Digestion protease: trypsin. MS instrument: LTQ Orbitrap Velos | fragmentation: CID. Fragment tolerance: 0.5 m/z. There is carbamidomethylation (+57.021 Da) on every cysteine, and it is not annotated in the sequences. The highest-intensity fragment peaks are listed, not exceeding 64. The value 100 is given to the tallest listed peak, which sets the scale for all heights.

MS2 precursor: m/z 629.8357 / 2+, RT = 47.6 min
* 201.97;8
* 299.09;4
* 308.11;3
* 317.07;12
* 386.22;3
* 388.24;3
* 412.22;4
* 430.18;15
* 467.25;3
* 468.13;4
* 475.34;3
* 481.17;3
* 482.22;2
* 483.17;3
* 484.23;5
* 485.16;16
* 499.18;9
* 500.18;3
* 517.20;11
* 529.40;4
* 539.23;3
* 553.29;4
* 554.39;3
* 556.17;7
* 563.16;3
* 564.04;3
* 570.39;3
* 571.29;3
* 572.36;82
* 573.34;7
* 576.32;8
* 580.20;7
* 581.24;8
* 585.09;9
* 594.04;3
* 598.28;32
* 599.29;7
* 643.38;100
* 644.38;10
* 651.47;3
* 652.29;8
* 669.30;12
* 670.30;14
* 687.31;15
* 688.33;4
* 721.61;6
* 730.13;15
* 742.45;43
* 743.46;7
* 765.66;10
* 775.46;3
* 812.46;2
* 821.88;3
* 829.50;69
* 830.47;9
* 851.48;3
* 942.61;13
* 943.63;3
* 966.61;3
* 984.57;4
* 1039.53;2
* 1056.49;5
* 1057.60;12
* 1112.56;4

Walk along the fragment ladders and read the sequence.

The neutral mass is 1257.657 Da for the 2+ precursor at m/z 629.8357.

y series, C-terminal residue first, counted from water plus a proton (19.018):
y(n) 388.24: +369.22 = residues left unassigned
y(n) 475.34: +87.10 = S
y(n) 572.36: +97.02 = P
y(n) 643.38: +71.02 = A
y(n) 742.45: +99.07 = V
y(n) 829.50: +87.05 = S
y(n) 942.61: +113.11 = L/I
y(n) 1057.60: +114.99 = D
What remains between the final y ion and the whole peptide (MH+)? 201.06 = maybe N + S; order not shown

Here is the b series, read from the N-terminus and starting from a proton (1.007):
b2 201.97: +200.96 = maybe N + S; order not shown
b3 317.07: +115.10 = D
b4 430.18: +113.11 = L/I
b5 517.20: +87.02 = S
b7 687.31: +170.11 = maybe A + V, or G + L/I; order not shown
b(n) 984.57: +297.26 = maybe C(+57.02) + H; order not shown
b(n) 1112.56: +127.99 = K/Q
From the last b ion to the whole peptide (MH+, less water): 128.09 = K/Q

Across the two ladders, b 984.57 to the complement of y 388.24: 113.14 = L/I

Together the steps give <gap 200.96>DLSVAPSL(K/Q)(K/Q), with each open stretch written as its mass. Any L could be I.

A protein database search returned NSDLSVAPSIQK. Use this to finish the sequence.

200.96 Da is NS, whose residues add up to 201.075.
The peptide's calculated mass is 1257.656 Da.

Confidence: almost certain, 99%
What each peak is: 388.24: y3, 475.34: y4, 572.36: y5, 643.38: y6, 742.45: y7, 829.50: y8, 942.61: y9, 1057.60: y10, 529.40: y10 2+, 201.97: b2, 317.07: b3, 430.18: b4, 517.20: b5, 687.31: b7, 984.57: b10, 1112.56: b11, 812.46: y8-NH3, 1039.53: y10-H2O, 299.09: b3-H2O, 412.22: b4-H2O, 499.18: b5-H2O, 598.28: b6-H2O, 669.30: b7-H2O, 670.30: b7-NH3, 966.61: b10-H2O, 573.34: y5 M+1, 644.38: y6 M+1, 688.33: b7 M+1, 743.46: y7 M+1, 830.47: y8 M+1, 943.63: y9 M+1